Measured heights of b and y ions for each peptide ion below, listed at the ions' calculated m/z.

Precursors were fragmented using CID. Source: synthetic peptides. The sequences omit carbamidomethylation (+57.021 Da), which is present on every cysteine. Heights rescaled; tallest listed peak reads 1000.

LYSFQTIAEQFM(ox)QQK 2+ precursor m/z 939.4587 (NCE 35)
```
364.187;20 <b3>
403.230;50 <y3>
550.265;130 <y4>
639.314;50 <b5>
684.335;20 <y11²⁺>
697.334;280 <y5>
740.361;70 <b6>
757.869;70 <y12²⁺>
801.385;110 <y13²⁺>
825.392;310 <y6>
853.445;200 <b7>
882.917;20 <y14²⁺>
924.483;70 <b8>
954.435;360 <y7>
1025.472;1000 <y8>
1053.525;70 <b9>
1138.556;210 <y9>
1181.584;90 <b10>
1239.604;280 <y10>
1328.652;70 <b11>
1367.662;100 <y11>
1475.688;50 <b12>
1514.731;20 <y12>
1601.763;20 <y13>
1603.746;30 <b13>
1731.805;40 <b14>
```

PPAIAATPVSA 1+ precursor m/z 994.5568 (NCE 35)
```
373.208;70 <y4>
379.234;190 <b4>
450.271;250 <b5>
474.256;30 <y5>
521.308;400 <b6>
616.330;20 <y7>
622.356;1000 <b7>
719.409;20 <b8>
729.414;40 <y8>
800.451;190 <y9>
818.477;290 <b9>
897.504;70 <y10>
905.509;220 <b10>
```

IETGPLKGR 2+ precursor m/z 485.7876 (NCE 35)
```
175.119;50 <y1>
232.140;60 <y2>
243.134;160 <b2>
285.690;130 <y5²⁺>
314.200;80 <y6²⁺>
344.182;40 <b3>
360.235;60 <y3>
364.724;1000 <y7²⁺>
401.203;40 <b4>
429.246;170 <y8²⁺>
473.319;80 <y4>
570.372;170 <y5>
611.340;10 <b6>
627.394;200 <y6>
728.441;470 <y7>
796.456;10 <b8>
857.484;30 <y8>
```

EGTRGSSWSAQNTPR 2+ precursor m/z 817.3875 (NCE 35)
```
272.172;40 <y2>
373.219;90 <y3>
431.196;20 <b8²⁺>
444.220;40 <b4>
487.262;30 <y4>
574.260;30 <b11²⁺>
588.274;30 <b6>
595.781;10 <y11²⁺>
615.321;40 <y5>
631.281;50 <b12²⁺>
675.306;20 <b7>
681.805;20 <b13²⁺>
686.358;70 <y6>
724.355;20 <y13²⁺>
730.332;40 <b14²⁺>
752.866;1000 <y14²⁺>
773.390;230 <y7>
861.385;20 <b8>
948.417;20 <b9>
959.469;70 <y8>
1019.454;40 <b10>
1046.501;50 <y9>
1133.533;20 <y10>
1147.513;50 <b11>
1190.555;130 <y11>
1261.556;30 <b12>
1362.603;70 <b13>
1459.656;20 <b14>
```

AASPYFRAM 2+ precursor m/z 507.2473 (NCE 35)
```
150.058;20 <y1>
230.114;120 <b3>
262.636;10 <y4²⁺>
344.168;20 <y5²⁺>
377.197;40 <y3>
392.694;730 <y6²⁺>
432.722;50 <b8²⁺>
436.210;1000 <y7²⁺>
471.729;20 <y8²⁺>
490.230;70 <b5>
524.265;50 <y4>
637.298;30 <b6>
687.328;30 <y5>
784.381;370 <y6>
793.399;20 <b7>
864.436;50 <b8>
871.413;90 <y7>
```

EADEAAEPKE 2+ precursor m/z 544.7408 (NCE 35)
```
201.087;60 <b2>
316.114;70 <b3>
444.701;1000 <y8²⁺>
445.157;230 <b4>
480.219;70 <y9²⁺>
502.251;20 <y4>
516.194;80 <b5>
573.288;150 <y5>
587.231;10 <b6>
644.325;140 <y6>
773.368;30 <y7>
888.395;110 <y8>
```

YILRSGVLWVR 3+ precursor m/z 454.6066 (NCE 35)
```
175.119;20 <y1>
230.637;20 <y3²⁺>
274.187;70 <y2>
277.155;150 <b2>
287.179;150 <y4²⁺>
395.235;120 <b7²⁺>
460.267;160 <y3>
486.791;50 <y8²⁺>
543.333;1000 <y9²⁺>
546.340;20 <b4>
573.351;180 <y4>
599.875;130 <y10²⁺>
690.393;20 <b6>
789.462;170 <b7>
902.546;20 <b8>
```

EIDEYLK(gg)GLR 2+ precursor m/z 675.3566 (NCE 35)
```
243.134;50 <b2>
288.203;80 <y2>
345.224;1000 <y3>
358.161;30 <b3>
432.259;60 <y6²⁺>
487.203;50 <b4>
496.780;110 <y7²⁺>
503.248;20 <b7²⁺>
531.759;30 <b8²⁺>
554.293;410 <y8²⁺>
587.362;850 <y4>
588.301;160 <b9²⁺>
610.835;110 <y9²⁺>
650.267;150 <b5>
700.446;690 <y5>
763.351;180 <b6>
863.510;480 <y6>
992.552;150 <y7>
1005.489;280 <b7>
1062.510;40 <b8>
1107.579;310 <y8>
1175.594;280 <b9>
```

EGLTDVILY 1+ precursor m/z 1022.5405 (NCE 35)
```
401.203;20 <b4>
516.230;60 <b5>
615.298;270 <b6>
723.392;10 <y6>
728.383;780 <b7>
841.467;1000 <b8>
```

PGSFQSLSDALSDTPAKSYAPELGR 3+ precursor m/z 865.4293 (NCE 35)
```
345.224;70 <y3>
389.182;40 <b4>
474.267;10 <y4>
510.777;60 <y9²⁺>
517.241;110 <b5>
546.296;20 <y10²⁺>
571.320;240 <y5>
594.822;120 <y11²⁺>
604.273;40 <b6>
642.357;130 <y6>
645.346;610 <y12²⁺>
702.859;40 <y13²⁺>
717.357;60 <b7>
746.376;130 <y14²⁺>
802.918;60 <y15²⁺>
804.389;50 <b8>
805.420;220 <y7>
838.436;480 <y16²⁺>
892.452;500 <y8>
895.950;220 <y17²⁺>
919.416;130 <b9>
939.466;680 <y18²⁺>
976.965;20 <b19²⁺>
990.453;50 <b10>
996.008;380 <y19²⁺>
1012.484;30 <b20²⁺>
1020.547;100 <y9>
1039.524;1000 <y20²⁺>
1091.584;50 <y10>
1103.537;380 <b11>
1125.532;30 <b22²⁺>
1177.087;230 <y22²⁺>
1188.637;240 <y11>
1190.569;50 <b12>
1220.603;170 <y23²⁺>
1249.114;180 <y24²⁺>
1289.685;80 <y12>
1305.596;210 <b13>
1404.712;30 <y13>
1406.643;60 <b14>
1491.744;30 <y14>
1574.733;20 <b16>
```

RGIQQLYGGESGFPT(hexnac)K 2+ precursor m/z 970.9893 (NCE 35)
```
327.214;30 <b3>
455.272;20 <b4>
548.293;80 <y3>
583.331;30 <b5>
695.361;20 <y4>
696.415;70 <b6>
697.347;40 <b13²⁺>
745.873;20 <b14²⁺>
752.383;20 <y5>
839.415;80 <y6>
859.478;220 <b7>
916.500;40 <b8>
1082.500;40 <y9>
1102.564;310 <b10>
1189.596;100 <b11>
1245.563;30 <y10>
1246.617;90 <b12>
1393.686;1000 <b13>
```

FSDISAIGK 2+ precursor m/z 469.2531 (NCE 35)
```
147.113;40 <y1>
204.134;140 <y2>
235.108;360 <b2>
317.218;70 <y3>
350.135;180 <b3>
352.203;20 <y7²⁺>
388.255;110 <y4>
395.719;50 <y8²⁺>
463.219;130 <b4>
475.287;260 <y5>
550.251;50 <b5>
588.372;450 <y6>
621.288;90 <b6>
703.398;1000 <y7>
734.372;60 <b7>
790.430;290 <y8>
791.393;130 <b8>
```